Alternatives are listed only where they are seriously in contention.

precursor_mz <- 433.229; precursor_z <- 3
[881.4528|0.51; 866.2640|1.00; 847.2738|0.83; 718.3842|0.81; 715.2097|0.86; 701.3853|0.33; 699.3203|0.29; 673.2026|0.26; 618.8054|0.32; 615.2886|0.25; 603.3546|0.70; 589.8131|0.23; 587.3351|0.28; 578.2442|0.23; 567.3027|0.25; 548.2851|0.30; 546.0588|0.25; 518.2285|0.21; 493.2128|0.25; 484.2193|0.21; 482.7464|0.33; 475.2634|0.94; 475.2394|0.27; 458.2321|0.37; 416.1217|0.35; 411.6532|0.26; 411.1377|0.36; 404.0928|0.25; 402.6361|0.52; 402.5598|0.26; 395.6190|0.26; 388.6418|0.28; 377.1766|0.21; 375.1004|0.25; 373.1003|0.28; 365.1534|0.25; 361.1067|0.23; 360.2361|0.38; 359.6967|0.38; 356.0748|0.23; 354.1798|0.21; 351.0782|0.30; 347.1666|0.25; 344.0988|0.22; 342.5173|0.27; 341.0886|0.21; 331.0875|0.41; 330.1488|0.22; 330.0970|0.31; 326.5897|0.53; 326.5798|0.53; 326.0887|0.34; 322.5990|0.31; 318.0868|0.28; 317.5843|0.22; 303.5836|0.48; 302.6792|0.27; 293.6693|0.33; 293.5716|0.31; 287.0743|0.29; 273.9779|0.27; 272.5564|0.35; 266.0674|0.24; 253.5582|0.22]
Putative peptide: TTLTYDKDGRK
How sure: 0.99
Modified residues: none
Theoretical neutral mass: 1296.6674 Da
Explained intensity: 22%
Cleavages seen: 5 of 10
Precursor neutral mass: 1296.665 Da
Fragment ions:
mz,ion
293.6693,y5-NH3 2+
359.6967,y6 2+
360.2361,y3
458.2321,y4-NH3
475.2634,y4
482.7464,y8-H2O 2+
589.8131,y10-H2O 2+
603.3546,y5
718.3842,y6
881.4528,y7

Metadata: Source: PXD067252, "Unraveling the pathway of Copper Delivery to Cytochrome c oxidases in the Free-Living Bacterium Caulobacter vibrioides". The sample was obtained from Caulobacter vibrioides NA1000. The sample: strain: NA1000; material: whole cells. The protease used was trypsin. These spectra were measured on timsTOF Pro.